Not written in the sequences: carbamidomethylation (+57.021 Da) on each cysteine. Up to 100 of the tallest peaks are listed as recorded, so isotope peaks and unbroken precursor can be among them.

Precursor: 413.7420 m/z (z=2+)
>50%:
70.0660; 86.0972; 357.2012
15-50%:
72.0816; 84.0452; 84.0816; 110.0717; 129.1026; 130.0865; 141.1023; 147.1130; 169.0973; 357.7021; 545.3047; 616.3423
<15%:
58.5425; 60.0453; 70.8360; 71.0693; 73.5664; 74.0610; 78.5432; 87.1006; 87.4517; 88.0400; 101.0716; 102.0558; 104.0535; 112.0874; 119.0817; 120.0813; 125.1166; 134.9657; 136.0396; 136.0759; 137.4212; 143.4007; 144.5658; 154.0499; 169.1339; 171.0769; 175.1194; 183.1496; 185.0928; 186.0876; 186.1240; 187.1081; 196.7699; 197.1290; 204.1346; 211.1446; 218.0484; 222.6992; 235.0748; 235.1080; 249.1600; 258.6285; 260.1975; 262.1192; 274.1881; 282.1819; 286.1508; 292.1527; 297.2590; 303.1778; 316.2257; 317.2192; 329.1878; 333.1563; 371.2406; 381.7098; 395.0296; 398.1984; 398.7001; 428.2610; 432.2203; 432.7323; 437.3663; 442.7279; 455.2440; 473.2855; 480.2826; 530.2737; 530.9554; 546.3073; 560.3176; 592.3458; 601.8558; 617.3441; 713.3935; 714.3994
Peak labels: 70.0660: imm P, 71.0693: imm P isotope, 84.0452: imm E-H2O, 86.0972: imm L/I, 87.1006: imm L/I isotope, 101.0716: imm Q, 102.0558: imm E, 112.0874: imm R-NH3, 141.1023: int. PA-CO, 169.0973: int. PA, 175.1194: y1, 183.1496: a2, 211.1446: b2, 282.1819: b3, 286.1508: y2-NH3, 303.1778: y2, 357.2012: y6^2, 357.7021: y6^2 isotope, 432.2203: y3, 545.3047: y4, 546.3073: y4 isotope, 616.3423: y5, 617.3441: y5 isotope, 713.3935: y6, 714.3994: y6 isotope
Call: LPAIEQR
Certainty: 99%
Close rivals: none in contention
PTMs: none
Formula: C36H63N11O11
Monoisotopic mass: 825.4709 Da
Precursor error: -1.7 ppm
Backbone bonds with an ion: 6 of 6
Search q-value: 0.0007
Source protein: Spectrin beta chain (sptbn2, A0A8C4DBY1)
Species: Dicentrarchus labrax
Residues the ladder does not order: none

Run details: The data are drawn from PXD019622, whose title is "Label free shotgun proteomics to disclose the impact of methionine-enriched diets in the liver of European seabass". Biological source: Dicentrarchus labrax. Sample conditions: material: liver; time: 85 days of feeding. Proteins were digested with trypsin. The experiment used Q Exactive as its mass spectrometer.